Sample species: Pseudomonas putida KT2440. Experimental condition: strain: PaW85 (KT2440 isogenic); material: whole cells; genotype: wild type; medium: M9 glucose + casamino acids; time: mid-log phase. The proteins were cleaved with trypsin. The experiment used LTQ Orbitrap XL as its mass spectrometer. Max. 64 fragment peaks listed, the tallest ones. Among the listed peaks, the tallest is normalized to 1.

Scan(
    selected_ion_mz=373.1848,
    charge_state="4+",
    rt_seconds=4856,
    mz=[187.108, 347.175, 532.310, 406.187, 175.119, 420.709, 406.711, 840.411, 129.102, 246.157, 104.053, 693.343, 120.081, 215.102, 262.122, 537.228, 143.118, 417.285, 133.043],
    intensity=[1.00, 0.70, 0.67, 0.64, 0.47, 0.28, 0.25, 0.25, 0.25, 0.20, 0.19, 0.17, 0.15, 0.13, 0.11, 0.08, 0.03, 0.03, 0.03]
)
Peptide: GLHRNDFIMC[+57.0215]AR
P(correct): 99%
Alternatives: none
Molecular formula: C62H100N22O17S2; Calculated monoisotopic mass: 1488.7078 Da; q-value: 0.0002; From protein: Pterin-4-alpha-carbinolamine dehydratase (phhB, Q88EH2); Location: 95-106; Neutral mass: 1488.710 Da; Order not shown by the fragments: G1-D6
Assigned peaks: {"y1": 175.119, "y2": 246.157, "y3": 406.187, "y4": 537.228, "b6": 693.343, "b6 2+": 347.175, "b7": 840.411, "b7 2+": 420.709, "a2": 143.118, "Imm-M": 104.053, "Imm-F": 120.081, "Imm-C(cam)": 133.043}